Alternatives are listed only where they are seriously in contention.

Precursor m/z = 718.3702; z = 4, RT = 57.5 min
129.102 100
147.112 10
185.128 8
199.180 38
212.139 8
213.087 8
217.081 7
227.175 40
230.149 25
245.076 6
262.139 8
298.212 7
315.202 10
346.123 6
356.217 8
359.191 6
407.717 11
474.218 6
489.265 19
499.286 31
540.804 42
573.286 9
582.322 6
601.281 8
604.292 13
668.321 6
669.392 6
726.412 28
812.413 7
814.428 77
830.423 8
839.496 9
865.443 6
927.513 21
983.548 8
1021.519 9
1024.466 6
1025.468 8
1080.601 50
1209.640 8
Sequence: TKEDVKEPDVSEELDTKLPLDGGLDK 90%
Molecular formula: C123H204N30O48
Backbone bonds with an ion: 12 of 25
Protein match: Protein mono-ADP-ribosyltransferase PARP14 (PARP14, Q460N5)
Position in protein: 111-136
Organism: Homo sapiens
Order not fixed by the main ion series: T1-K2, K6-E7, P8-V10, S11-K17, P19-L20, G22-L24
Peaks accounted for:
y1-H2O 129.102
y1 147.112
b2-H2O 212.139
b2 230.149
y2 262.139
int SEE 346.123
b3 359.191
y8++ 407.717
b4 474.218
y5 489.265
b5 573.286
y6 604.292
b7-H2O 812.413
y8 814.428
b7 830.423
y16++ 865.443
y9 927.513
b9-NH3 1025.468

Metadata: The sample originates from Homo sapiens. Recorded for this sample: clinical group: histologically normal; time: adult; material: CD8+ T cells; extract: basic reversed-phase peptide fractionation; method: basic reversed-phase fractionation, LTQ Orbitrap Elite; fraction: 25. The protein sample was treated with trypsin for digestion. MS2 fragmentation method: HCD.